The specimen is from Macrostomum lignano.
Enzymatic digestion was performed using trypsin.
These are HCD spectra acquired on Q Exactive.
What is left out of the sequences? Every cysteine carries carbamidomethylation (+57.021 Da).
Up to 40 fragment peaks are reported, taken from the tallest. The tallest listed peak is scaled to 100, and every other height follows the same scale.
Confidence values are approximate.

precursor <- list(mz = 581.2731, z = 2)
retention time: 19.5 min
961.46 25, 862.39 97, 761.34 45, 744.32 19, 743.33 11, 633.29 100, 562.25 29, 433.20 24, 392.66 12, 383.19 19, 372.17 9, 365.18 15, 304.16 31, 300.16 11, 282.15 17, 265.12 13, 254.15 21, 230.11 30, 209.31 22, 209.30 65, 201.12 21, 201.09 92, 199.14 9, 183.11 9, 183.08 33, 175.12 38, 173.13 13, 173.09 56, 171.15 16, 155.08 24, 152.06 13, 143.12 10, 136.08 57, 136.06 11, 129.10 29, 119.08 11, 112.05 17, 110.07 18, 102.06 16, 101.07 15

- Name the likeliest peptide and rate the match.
  EAVTQAEEER
Conf.: firm

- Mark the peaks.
  imm. Q	101.07
a1	102.06
a2	173.09
VT-CO internal	173.13
y1	175.12
b2-H2O	183.08
VT-H2O internal	183.11
b2	201.09
VT internal	201.12
TQ internal	230.11
b3-H2O	282.15
b3	300.16
y2	304.16
y6-H2O++	372.17
b4-H2O	383.19
y3	433.20
y4	562.25
y5	633.29
y6-H2O	743.33
y6-NH3	744.32
y6	761.34
y7	862.39
y8	961.46

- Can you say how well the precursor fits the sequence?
  The theoretical m/z is 581.2727, which gives an error of +0.6 ppm.

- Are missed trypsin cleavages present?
  None.

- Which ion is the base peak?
  Ion: y5. m/z: 633.29. Corresponds to the last 5 residues (AEEER), charge 1+.